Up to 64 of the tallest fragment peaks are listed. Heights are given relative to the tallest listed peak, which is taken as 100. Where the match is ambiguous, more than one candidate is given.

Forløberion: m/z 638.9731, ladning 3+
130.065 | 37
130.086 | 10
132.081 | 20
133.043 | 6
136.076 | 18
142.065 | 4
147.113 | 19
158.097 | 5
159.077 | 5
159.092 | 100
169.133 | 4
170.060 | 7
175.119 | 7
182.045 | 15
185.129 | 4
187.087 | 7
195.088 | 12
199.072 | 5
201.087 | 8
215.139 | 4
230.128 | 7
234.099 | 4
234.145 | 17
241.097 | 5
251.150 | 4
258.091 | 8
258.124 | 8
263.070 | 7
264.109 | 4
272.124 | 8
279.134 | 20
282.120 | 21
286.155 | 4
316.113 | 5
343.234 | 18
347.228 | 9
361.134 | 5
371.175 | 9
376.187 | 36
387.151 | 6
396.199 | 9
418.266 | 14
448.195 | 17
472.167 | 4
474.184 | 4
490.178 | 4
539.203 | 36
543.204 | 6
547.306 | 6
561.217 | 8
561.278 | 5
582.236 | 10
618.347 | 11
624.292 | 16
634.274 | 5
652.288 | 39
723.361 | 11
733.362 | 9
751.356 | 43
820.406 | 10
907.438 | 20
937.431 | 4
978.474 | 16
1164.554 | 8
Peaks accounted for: y1-NH3 at 130.086; imm C(cam) at 133.043; y1 at 147.113; AS internal at 159.077; imm W at 159.092; AL internal at 185.129; b2 at 195.088; AE internal at 201.087; WA-CO internal at 230.128; y2 at 234.145; PC[Carbamidomethyl] internal at 258.091; WA internal at 258.124; b3-H2O at 264.109; AEA internal at 272.124; b3 at 282.120; VW internal at 286.155; DAE internal at 316.113; y3 at 347.228; ASSD internal at 361.134; PC[Carbamidomethyl]L internal at 371.175; DAEA internal at 387.151; y4 at 418.266; b5 at 539.203; y5 at 547.306; y6 at 618.347; a6 at 624.292; b6-H2O at 634.274; b6 at 652.288; a7 at 723.361; b7 at 751.356; y8 at 820.406; y9 at 907.438; b8 at 937.431; y10 at 978.474; y11 at 1164.554
Matches:
1. HGSPC[Carbamidomethyl]LVWASSDAEALSK, probability 99%
Modifications: carbamidomethylation on C5
Formula: C82H127N23O28S
Mass error: +1.7 ppm
Share of listed intensity explained: 63%
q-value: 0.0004
From protein: Prothrombin (F2, F7BFJ1)
Residues: 230-247
Species: Equus caballus
Observed mass: 1913.897 Da
Residues the ladder does not order: H1-G2, P4-C5, S11-D12

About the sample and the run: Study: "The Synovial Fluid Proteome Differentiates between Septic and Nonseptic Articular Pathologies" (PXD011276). Biological source: Equus caballus. The digest was prepared with trypsin. The measurements were made on Q Exactive.